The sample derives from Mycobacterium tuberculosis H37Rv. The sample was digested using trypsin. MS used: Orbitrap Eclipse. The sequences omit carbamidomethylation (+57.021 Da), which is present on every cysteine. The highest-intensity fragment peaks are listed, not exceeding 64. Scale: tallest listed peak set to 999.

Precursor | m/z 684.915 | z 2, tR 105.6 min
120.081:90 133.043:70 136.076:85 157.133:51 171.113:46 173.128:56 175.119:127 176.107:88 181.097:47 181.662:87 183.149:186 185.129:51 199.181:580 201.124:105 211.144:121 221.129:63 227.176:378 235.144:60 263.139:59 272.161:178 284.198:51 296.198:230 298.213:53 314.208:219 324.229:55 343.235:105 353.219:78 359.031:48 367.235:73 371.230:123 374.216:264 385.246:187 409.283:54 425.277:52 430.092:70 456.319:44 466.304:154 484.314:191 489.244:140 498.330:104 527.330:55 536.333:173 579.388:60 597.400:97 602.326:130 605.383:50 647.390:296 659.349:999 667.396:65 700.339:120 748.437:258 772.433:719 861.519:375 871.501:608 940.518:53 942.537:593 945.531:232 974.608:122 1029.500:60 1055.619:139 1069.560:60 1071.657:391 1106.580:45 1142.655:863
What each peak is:
- 157.133: internal LA-CO
- 171.113: internal AV
- 173.128: internal IS-CO
- 175.119: y1
- 185.129: internal LA
- 199.181: a2
- 201.124: internal IS
- 227.176: b2
- 272.161: internal SLA
- 284.198: internal LAV
- 296.198: b3-H2O
- 314.208: b3
- 371.230: internal SLAV
- 374.216: y4
- 385.246: internal ISLA
- 409.283: b4-H2O
- 489.244: y5
- 498.330: b5
- 579.388: b6-H2O
- 597.400: b6
- 602.326: y6
- 659.349: y7
- 772.433: y8
- 871.501: y9
- 942.537: y10
- 1055.619: y11
- 1142.655: y12
Ranked matches:
#1 IISLAVLGLDAAGR (very high, 99%)
Calculated mass: 1367.8136 Da | Matched intensity: 63% | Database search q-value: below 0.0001 | From protein: Probable DNA polymerase III (Epsilon subunit) DnaQ (dnaQ, O69678) | Location: 33-46 | Protein's organism: Mycobacterium tuberculosis | Observed mass: 1367.815 Da
Probable second peptide in the scan: LLAPILTPVIYR, charge 2, m/z 684.94; its peaks: b3 298.213, y5 647.390, y6 748.437, y7 861.519, y8 974.608, y9 1071.657